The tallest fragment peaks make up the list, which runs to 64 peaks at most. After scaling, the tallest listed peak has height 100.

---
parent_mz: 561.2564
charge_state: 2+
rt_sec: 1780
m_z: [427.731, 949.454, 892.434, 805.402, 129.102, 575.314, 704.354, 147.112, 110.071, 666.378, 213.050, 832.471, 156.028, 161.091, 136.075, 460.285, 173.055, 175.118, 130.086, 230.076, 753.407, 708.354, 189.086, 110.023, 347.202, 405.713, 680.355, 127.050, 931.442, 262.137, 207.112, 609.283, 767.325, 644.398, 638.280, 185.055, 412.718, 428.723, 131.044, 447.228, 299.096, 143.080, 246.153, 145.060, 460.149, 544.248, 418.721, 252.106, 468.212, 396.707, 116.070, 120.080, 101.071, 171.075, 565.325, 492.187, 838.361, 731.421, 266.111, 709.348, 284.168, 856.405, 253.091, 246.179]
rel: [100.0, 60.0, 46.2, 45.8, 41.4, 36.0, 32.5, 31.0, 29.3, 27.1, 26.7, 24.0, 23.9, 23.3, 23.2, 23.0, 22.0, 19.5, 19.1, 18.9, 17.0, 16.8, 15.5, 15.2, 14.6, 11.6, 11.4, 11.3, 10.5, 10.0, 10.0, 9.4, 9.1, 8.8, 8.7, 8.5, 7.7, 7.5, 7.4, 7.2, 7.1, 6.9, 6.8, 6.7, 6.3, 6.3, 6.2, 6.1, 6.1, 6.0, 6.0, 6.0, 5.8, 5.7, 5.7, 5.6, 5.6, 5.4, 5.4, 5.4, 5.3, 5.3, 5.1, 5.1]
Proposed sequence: GN[+0.9840]GSTEDITAR
Probability correct: 0.40
Next best: none found
Identified fragments:
145.060  a2+
156.028  b2-NH3+
173.055  b2+
175.118  y1+
213.050  b3-NH3+
230.076  b3+
246.153  y2+
299.096  b4-H2O+
347.202  y3+
460.285  y4+
575.314  y5+
704.354  y6+
805.402  y7+
892.434  y8+
931.442  y9-H2O+
949.454  y9+

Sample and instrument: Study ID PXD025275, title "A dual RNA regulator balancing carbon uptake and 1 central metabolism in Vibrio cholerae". The sample was sourced from Vibrio cholerae O1 biovar El Tor str. N16961. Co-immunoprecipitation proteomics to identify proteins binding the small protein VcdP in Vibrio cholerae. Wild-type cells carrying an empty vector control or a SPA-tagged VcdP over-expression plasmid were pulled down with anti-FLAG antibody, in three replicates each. Experimental condition: material: cell lysate immunoprecipitate; genotype: wild type with SPA-tagged vcdP over-expression plasmid; treatment: anti-FLAG pull-down; medium: LB; time: mid-log phase. Peptides were produced with trypsin as the protease. Tandem mass spectra were obtained on Q Exactive Plus by means of HCD fragmentation.